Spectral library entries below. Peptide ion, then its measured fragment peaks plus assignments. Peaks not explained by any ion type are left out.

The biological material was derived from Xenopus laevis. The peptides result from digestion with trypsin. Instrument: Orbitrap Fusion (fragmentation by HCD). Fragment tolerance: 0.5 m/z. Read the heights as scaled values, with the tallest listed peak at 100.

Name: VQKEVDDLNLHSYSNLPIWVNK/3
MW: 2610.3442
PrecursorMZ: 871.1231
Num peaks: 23
129.2 100 y1-H2O
136.1 21 Y immonium
147.1 33 y1
159.0 36 W immonium
211.1 48 b2-NH3
228.1 56 b2
244.1 21 y2-NH3
261.1 72 y2
356.3 34 b3
360.2 31 y3
485.3 35 b4
546.2 42 y4
756.4 46 y6
795.7 47 y20³⁺
899.8 31 y15²⁺
927.5 28 b8
928.7 40 b16²⁺
957.1 41 y16²⁺
1005.5 29 y17-H2O²⁺
1063.8 31 y18²⁺
1129.1 39 y19²⁺
1192.9 73 y20²⁺
1320.7 31 y11
Probability: 0.99

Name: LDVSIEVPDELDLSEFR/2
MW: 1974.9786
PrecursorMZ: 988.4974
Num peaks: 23
201.1 15 a2
229.2 16 b2
322.2 8 y2
328.2 8 b3
397.2 21 b4-H2O
415.2 11 b4
500.3 6 a5
510.3 9 b5-H2O
528.2 7 b5
639.2 8 b6-H2O
651.3 10 y5
657.2 13 b6
879.6 6 y7
1008.5 12 y8
1009.6 8 y8 M+1
1202.6 6 y10-H2O
1220.6 100 y10
1221.5 90 y10 M+1
1319.6 25 y11
1320.6 17 y11 M+1
1430.6 6 y12-H2O
1448.7 23 y12
1449.6 23 y12 M+1
Probability: 0.99

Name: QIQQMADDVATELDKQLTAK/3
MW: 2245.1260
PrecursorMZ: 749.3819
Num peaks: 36
129.1 100 y1-H2O
147.1 40 y1
200.1 35 y2-H2O
214.1 87 a2
218.2 30 y2
242.1 47 b2
302.1 26 y3-NH3
319.2 44 y3
342.1 27 a3
352.2 21 b3-H2O
353.2 70 b3-NH3
370.3 27 b3
432.3 30 y4
480.1 21 b4-H2O
481.1 24 b4-NH3
498.2 19 b4
523.3 25 y9²⁺
560.3 25 y5
573.8 47 y10²⁺
609.5 45 y11²⁺
658.6 29 y12²⁺
688.4 47 y6
716.6 41 y13²⁺
743.4 87 parent-H2O³⁺
773.7 44 y14²⁺
803.5 40 y7
809.4 71 y15²⁺
875.0 75 y16²⁺
912.4 54 b8-H2O
916.6 46 y8
938.9 31 y17²⁺
1045.5 34 y9
1146.6 62 y10
1147.5 44 y10 M+1
1217.6 75 y11
1218.7 31 y11 M+1
Probability: 0.99

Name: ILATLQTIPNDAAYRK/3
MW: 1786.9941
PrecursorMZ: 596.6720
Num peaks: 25
129.1 19 y1-H2O
147.1 12 y1
199.2 45 a2
227.2 35 b2
399.2 8 b4
466.3 8 y3
467.9 40 y8²⁺
515.5 10 y9-H2O²⁺ or y14-H2O³⁺
608.2 15 y5
639.0 7 y11²⁺
695.4 11 y12²⁺
723.4 10 y6
745.9 11 y13²⁺
781.5 11 y14²⁺
820.4 5 y7-NH3
837.4 9 y7
917.4 13 y8-NH3
934.4 100 y8
935.4 44 y8 M+1
1047.6 10 y9
1048.4 6 y9 M+1
1148.6 13 y10
1149.6 8 y10 M+1
1259.6 3 y11-NH3
1276.7 5 y11
Probability: 0.99